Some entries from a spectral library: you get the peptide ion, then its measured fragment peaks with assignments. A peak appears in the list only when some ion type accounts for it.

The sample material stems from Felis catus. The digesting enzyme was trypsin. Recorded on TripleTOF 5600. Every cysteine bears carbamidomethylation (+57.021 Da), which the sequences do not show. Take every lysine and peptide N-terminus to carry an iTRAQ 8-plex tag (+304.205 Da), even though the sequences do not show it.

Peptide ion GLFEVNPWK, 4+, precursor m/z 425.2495
• 362.233 → 100 b1;
• 475.315 → 53 b2;
• 451.320 → 49 y1;
• 447.319 → 34 a2;
• 159.092 → 32 imm W;
• 277.120 → 21 FE internal;
• 622.383 → 17 b3;
• 751.430 → 16 b4;
• 249.122 → 16 FE-CO internal;
• 256.147 → 15 PW-CO internal;
• 637.389 → 12 y2;
• 594.400 → 5 a3;
• 284.140 → 4 PW internal;
• 620.379 → 4 y2-NH3;
• 102.055 → 4 imm E;
• 850.501 → 3 b5;
• 734.452 → 3 y3
Match confidence: high

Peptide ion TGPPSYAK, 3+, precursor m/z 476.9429
• 463.285 → 100 b2;
• 136.076 → 55 imm Y;
• 726.405 → 51 b5-H2O;
• 406.261 → 36 b1;
• 522.347 → 35 y2;
• 445.272 → 29 b2-H2O;
• 451.323 → 24 y1;
• 744.424 → 23 b5;
• 305.212 → 15 whole tag;
• 560.335 → 11 b3;
• 685.407 → 9 y3;
• 772.457 → 9 y4;
• 869.495 → 9 y5;
• 907.495 → 7 b6
Match confidence: fairly high